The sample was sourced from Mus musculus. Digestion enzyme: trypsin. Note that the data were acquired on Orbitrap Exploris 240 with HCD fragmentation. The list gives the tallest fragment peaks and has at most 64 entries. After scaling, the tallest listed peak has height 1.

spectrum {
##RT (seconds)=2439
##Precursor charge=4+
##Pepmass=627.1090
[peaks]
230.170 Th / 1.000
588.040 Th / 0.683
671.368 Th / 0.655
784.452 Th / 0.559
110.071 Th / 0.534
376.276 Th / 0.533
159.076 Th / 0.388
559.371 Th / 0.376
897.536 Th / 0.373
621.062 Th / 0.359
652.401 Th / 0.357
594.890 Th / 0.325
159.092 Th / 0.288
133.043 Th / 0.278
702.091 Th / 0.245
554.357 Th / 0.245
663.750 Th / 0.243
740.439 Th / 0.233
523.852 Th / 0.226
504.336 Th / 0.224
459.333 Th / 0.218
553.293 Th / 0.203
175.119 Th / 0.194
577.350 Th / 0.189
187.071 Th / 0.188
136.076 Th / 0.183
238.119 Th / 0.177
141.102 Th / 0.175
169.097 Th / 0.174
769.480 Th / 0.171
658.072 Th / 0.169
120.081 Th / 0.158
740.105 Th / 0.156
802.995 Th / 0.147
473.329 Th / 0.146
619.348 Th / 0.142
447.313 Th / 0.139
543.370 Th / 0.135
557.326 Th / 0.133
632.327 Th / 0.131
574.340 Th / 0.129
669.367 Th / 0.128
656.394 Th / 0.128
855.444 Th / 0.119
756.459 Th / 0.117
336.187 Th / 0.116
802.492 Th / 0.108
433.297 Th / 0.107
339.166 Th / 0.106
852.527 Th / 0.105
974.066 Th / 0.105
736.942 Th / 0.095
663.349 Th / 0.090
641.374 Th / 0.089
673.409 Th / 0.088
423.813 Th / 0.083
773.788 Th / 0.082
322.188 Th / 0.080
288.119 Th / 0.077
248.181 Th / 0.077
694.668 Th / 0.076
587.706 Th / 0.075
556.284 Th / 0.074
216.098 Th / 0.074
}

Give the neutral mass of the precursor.
Computed: 2504.407 Da. Method: (m/z − 1.00728) × 4.

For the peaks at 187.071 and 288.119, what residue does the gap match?
The spacing comes out at 101.048. That corresponds to threonine (T), residue mass 101.048.

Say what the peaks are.
376.276: y1 +K[TMT6plex], 423.813: y3 2+ +IK[TMT6plex], 459.333: y4 2+ +A, 523.852: y5 2+ +E, 559.371: y6 2+ +A, 594.890: y7 2+ +A, 652.401: y8 2+ +D, 554.357: y9 3+ +K[TMT6plex], 588.040: y10 3+ +T, 621.062: y11 3+ +V, 663.750: y12 3+ +Q, 702.091: y13 3+ +D, 740.105: y14 3+ +N, 773.788: y15 3+ +T, 187.071: b2 +DA, 288.119: b3 +T, 159.076: a2, 574.340: internal-TK[TMT6plex]D, 673.409: internal-VTK[TMT6plex]D, 230.170: tag ion, 740.439: y14 3+ M+1

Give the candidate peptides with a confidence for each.
DATNDQVTK[TMT6plex]DAAEAIK[TMT6plex]K[TMT6plex] [99%]

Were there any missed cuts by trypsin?
The count is 2, after K9 and K16.

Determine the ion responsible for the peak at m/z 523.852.
Ion: y5 2+. m/z: 523.852. Corresponds to the last 5 residues (EAIKK), charge 2+.

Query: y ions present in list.
y1, y3, y4, y5, y6, y7, y8, y9, y10, y11, y12, y13, y14 and y15.

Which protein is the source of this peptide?
Isocitrate dehydrogenase [NADP] cytoplasmic (Idh1, O88844), residues 50 to 66.